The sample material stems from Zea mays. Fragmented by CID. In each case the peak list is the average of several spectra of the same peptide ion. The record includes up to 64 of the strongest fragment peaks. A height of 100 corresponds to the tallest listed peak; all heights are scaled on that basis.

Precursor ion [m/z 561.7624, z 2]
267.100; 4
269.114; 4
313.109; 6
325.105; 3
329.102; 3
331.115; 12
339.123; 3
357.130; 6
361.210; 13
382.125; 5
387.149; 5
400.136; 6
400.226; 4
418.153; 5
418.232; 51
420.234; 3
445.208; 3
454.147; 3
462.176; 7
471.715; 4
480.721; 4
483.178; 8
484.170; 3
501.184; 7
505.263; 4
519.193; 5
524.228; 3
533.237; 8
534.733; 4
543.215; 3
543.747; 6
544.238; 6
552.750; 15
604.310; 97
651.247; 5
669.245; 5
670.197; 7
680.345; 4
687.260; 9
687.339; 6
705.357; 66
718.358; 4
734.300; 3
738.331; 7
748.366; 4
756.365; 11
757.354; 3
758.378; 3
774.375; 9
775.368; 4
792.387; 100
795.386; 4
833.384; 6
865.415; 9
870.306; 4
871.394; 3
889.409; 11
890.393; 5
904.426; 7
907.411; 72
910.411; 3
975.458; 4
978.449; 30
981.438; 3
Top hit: GSAN[Deamidated]STWGSVR
Match probability: 0.99
Mods: deamidation on N4; Chemical formula: C46H71N15O18; Calculated monoisotopic mass: 1121.5102 Da; Share of listed intensity explained: 76%; Backbone bonds with an ion: 8 of 10; Residues the ladder does not order: S9-R11
Fragment matches:
361.21	y_3
418.23	y_4
604.31	y_5
705.36	y_6
792.39	y_7
907.41	y_8
978.45	y_9
533.24	y_10 2+
331.12	b_4
418.15	b_5
519.19	b_6
400.23	y_4-H2O
687.34	y_6-H2O
774.38	y_7-H2O
775.37	y_7-NH3
889.41	y_8-H2O
890.39	y_8-NH3
445.21	y_8-H2O 2+
480.72	y_9-H2O 2+
524.23	y_10-H2O 2+
313.11	b_4-H2O
400.14	b_5-H2O
501.18	b_6-H2O
687.26	b_7-H2O
552.75	prec-H2O 2+